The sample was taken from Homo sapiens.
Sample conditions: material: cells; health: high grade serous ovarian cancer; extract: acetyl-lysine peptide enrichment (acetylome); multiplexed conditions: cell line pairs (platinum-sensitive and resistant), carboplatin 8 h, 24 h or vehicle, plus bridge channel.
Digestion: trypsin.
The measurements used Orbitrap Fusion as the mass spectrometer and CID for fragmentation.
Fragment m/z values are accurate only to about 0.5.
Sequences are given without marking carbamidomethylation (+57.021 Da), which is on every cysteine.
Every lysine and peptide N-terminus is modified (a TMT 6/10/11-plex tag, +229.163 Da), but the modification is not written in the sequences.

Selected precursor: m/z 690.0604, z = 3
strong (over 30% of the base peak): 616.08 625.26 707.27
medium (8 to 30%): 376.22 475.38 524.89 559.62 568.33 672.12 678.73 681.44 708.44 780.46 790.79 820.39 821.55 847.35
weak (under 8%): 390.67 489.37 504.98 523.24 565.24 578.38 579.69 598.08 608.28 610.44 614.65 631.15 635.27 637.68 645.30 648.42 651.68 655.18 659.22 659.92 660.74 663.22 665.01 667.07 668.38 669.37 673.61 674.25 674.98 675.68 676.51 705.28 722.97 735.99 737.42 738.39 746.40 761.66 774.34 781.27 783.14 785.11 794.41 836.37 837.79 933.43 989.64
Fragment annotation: y4 (523.24), y6 +PS (707.27), y7 +I (820.39), y8 +L (933.43), y14^2+ (790.79), b3 +TSA (489.37), b6 +AYL (836.37), b7^2+ +L (475.38), b8^2+ +V (524.89), b9^2+ +S (568.33), b10^2+ +L (625.26), b11^2+ +I (681.44), b10-H2O^2+ (616.08), y6 M+1 (708.44), y7 M+1 (821.55)
Candidate: TSAAYLLVSLIPSNSFR
ID confidence: 0.99
Mods: only the fixed ones
Calculated mass: 2067.1567 Da
Precursor error: +1.3 ppm
Bond coverage: 8 of 16